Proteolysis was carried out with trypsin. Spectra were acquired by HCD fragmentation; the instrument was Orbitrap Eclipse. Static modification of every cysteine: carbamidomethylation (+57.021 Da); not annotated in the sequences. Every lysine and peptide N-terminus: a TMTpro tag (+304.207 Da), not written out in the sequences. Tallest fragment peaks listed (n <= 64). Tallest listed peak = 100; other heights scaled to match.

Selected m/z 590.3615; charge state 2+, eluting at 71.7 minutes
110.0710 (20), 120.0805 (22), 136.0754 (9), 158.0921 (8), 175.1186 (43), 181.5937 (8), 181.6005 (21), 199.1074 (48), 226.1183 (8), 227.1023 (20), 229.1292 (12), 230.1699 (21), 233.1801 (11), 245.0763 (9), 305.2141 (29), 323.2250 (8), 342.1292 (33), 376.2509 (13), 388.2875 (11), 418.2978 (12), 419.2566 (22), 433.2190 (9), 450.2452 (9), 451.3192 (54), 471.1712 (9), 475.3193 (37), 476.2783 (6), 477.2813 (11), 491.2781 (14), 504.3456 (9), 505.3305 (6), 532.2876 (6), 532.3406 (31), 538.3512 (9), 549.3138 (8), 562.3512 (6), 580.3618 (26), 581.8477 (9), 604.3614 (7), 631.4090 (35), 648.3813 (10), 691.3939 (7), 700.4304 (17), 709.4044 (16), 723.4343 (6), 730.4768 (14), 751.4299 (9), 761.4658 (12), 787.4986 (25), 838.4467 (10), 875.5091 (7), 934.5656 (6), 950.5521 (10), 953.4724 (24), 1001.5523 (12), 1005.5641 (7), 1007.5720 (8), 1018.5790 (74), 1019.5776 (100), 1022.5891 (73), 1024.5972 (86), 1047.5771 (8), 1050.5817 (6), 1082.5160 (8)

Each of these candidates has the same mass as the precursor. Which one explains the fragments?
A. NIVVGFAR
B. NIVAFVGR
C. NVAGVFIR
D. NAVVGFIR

A.

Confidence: 99%
Peak assignments:
m/z 120.0805: immonium F
m/z 158.0921: y1-NH3
m/z 175.1186: y1
m/z 229.1292: y2-NH3
m/z 305.2141: intact tag
m/z 419.2566: b1
m/z 433.2190: y4-NH3
m/z 450.2452: y4
m/z 504.3456: a2
m/z 532.2876: y5-NH3
m/z 532.3406: b2
m/z 549.3138: y5
m/z 581.8477: precursor-NH3^2
m/z 631.4090: b3
m/z 648.3813: y6
m/z 730.4768: b4
m/z 761.4658: y7
m/z 787.4986: b5
m/z 934.5656: b6